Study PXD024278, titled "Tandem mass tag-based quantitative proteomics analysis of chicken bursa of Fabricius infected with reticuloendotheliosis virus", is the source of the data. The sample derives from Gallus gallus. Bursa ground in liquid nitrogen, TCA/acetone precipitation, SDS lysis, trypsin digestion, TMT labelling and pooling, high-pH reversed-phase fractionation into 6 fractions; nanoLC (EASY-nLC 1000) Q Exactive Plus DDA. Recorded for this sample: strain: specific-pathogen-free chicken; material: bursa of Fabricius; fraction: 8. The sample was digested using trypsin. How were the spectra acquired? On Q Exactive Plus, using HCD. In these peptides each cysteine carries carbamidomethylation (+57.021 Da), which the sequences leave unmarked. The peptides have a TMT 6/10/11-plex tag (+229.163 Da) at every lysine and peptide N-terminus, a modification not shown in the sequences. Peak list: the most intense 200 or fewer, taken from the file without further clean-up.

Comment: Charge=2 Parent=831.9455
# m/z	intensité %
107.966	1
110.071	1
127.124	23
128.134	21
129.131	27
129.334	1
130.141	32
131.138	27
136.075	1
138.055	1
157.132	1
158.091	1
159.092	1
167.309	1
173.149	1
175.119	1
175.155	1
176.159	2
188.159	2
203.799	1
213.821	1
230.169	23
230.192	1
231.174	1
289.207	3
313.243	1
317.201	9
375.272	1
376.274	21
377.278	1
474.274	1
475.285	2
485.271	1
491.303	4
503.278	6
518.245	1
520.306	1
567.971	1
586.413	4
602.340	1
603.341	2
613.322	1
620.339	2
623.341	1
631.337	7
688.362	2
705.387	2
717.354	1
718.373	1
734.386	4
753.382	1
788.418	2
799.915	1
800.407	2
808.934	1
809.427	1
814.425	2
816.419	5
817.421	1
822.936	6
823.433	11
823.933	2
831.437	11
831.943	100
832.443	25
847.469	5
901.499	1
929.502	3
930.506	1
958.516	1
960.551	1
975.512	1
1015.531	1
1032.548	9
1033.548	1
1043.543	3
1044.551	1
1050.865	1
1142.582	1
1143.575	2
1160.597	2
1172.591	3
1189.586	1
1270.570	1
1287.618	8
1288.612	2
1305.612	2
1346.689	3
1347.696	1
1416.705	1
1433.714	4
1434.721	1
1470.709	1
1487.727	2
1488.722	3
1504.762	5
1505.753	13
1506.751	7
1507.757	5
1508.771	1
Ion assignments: 376.274 y1, 491.303 y2, 620.339 y3, 734.386 y4, 847.469 y5, 975.512 y6, 1032.548 y7, 1160.597 y8, 1346.689 y9, 317.201 b1, 503.278 b2, 631.337 b3, 688.362 b4, 816.419 b5, 929.502 b6, 1043.543 b7, 1172.591 b8, 1287.618 b9, 474.274 y2-NH3, 602.340 y3-H2O, 717.354 y4-NH3, 1015.531 y7-NH3, 1142.582 y8-H2O, 1143.575 y8-NH3, 485.271 b2-H2O, 613.322 b3-H2O, 1270.570 b9-NH3, 289.207 a1, 475.285 a2, 603.341 a3, 788.418 a5, 822.936 prec-H2O²⁺, 823.433 prec-NH3²⁺, 831.943 prec²⁺, 159.092 imm W, 230.169 intact tag, 127.124 reporter ion, 128.134 reporter ion, 129.131 reporter ion, 130.141 reporter ion, 131.138 reporter ion, 231.174 intact tag iso1, 377.278 y1 iso1, 817.421 b5 iso1, 823.933 prec-NH3²⁺ iso1, 832.443 prec²⁺ iso1, 930.506 b6 iso1, 1033.548 y7 iso1, 1044.551 b7 iso1, 1288.612 b9 iso1, 1347.696 y9 iso1
Leading candidate: SWQGQLNEDK 0.99
Mods: only the fixed ones; Mass error: -0.9 ppm; Explained intensity: 82%; Source protein: TRAF3 interacting protein 3 (TRAF3IP3, A0A8V1AFD1); Residues: 183-192; Organism: Gallus gallus; Measured neutral mass: 1661.876 Da